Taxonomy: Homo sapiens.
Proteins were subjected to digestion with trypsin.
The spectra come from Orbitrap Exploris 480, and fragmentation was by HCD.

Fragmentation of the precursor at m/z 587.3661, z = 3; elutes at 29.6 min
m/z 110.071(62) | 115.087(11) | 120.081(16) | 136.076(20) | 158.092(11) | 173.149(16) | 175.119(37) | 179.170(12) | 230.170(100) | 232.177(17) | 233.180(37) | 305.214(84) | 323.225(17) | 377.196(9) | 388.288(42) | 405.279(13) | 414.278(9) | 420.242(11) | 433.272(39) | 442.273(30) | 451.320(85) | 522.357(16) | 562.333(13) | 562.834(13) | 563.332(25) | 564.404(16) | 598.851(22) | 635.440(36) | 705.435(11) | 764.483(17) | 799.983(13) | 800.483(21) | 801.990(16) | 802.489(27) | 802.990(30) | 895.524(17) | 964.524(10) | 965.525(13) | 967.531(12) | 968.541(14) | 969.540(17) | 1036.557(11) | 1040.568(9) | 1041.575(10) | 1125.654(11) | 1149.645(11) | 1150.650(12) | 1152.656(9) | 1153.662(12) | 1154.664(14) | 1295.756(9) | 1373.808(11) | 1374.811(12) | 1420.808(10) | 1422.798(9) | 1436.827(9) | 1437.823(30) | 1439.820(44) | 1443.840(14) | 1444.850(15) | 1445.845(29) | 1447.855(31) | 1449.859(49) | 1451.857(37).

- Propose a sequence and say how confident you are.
  (tmtpro)-QK(tmtpro)MEAIK(tmtpro)
Confidence: 0.99
Other contenders: none in contention

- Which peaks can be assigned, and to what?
  - 305.214: intact tag
- 405.279: a1
- 433.272: b1
- 451.320: y1
- 563.332: b4²⁺
- 564.404: y2
- 598.851: b5²⁺
- 635.440: y3
- 764.483: y4
- 895.524: y5
- 1125.654: b4